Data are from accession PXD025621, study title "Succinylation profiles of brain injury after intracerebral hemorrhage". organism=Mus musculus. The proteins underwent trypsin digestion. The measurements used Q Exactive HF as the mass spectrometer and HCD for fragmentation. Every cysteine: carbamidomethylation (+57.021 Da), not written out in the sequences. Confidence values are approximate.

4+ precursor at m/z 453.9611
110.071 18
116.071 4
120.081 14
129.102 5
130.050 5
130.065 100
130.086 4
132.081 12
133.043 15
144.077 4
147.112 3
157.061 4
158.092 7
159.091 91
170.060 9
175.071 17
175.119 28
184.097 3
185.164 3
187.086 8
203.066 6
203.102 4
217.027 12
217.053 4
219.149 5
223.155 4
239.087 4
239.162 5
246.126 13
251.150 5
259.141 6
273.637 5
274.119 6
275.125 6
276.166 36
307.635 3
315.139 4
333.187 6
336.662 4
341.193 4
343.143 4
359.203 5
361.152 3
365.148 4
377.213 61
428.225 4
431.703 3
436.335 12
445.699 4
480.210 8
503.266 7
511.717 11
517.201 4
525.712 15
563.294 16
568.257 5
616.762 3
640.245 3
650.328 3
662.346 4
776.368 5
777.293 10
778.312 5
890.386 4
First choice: DSNWHHICISWTTR (99%)
Mods: only the fixed ones
Formula: C79H113N25O23S
Precursor error: -0.5 ppm
Matched intensity: 56%
Bond coverage: 9 of 13
Observed mass: 1811.815 Da
Annotated peaks: 110.07 (immonium H), 133.04 (immonium C(cam)), 158.09 (y1-NH3), 159.09 (immonium W), 175.07 (a2), 175.12 (y1), 203.07 (b2), 203.10 (int TT), 223.16 (int HI-CO), 246.13 (int IC-CO), 251.15 (int HI), 259.14 (y2-NH3), 273.64 (y4-NH3(2+)), 274.12 (int IC), 275.13 (int HH), 276.17 (y2), 343.14 (int CIS-H2O), 359.20 (y3-H2O), 361.15 (int CIS), 377.21 (y3), 445.70 (b7(2+)), 517.20 (b8-NH3(2+)), 525.71 (b8(2+)), 563.29 (y4), 616.76 (b10-H2O(2+)), 640.25 (b5), 650.33 (y5), 890.39 (b7)